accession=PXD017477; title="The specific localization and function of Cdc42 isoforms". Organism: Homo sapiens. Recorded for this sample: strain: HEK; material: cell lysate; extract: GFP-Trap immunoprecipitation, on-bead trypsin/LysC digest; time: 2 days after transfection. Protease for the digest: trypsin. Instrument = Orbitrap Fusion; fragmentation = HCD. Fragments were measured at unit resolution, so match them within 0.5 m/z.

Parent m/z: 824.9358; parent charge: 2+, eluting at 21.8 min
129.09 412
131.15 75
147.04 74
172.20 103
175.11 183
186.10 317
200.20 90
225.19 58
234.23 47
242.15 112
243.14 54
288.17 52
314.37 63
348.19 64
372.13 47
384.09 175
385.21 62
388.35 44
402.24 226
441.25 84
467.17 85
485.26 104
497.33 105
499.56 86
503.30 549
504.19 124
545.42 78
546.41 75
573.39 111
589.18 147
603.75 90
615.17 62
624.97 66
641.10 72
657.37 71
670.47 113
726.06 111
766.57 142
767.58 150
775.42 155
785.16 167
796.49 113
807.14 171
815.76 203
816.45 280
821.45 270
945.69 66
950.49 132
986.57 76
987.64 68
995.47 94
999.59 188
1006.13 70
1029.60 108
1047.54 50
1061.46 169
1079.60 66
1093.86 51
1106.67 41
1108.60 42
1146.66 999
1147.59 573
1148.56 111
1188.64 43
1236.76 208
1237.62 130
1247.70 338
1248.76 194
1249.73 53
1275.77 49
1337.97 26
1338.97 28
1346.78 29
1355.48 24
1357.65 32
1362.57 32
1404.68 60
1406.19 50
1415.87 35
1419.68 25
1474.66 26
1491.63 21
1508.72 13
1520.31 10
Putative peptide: QRVQEQVMM(ox)TVKR (prob. 35%) or DTGKTPVEPEVAIHR (prob. 20%) or QRVQEQVM(ox)MTVKR (prob. 20%)
Measured neutral mass: 1647.857 Da
Annotated peaks for the first candidate: y1 (175.11), y3 (402.24), y4 (503.30), b3 (384.09), b8 (999.59), b9 (1146.66), b10 (1247.70), b12 (1474.66), y4-H2O (485.26), parent-H2O²⁺ (815.76), y4+i (504.19), b9+i (1147.59), b10+i (1248.76)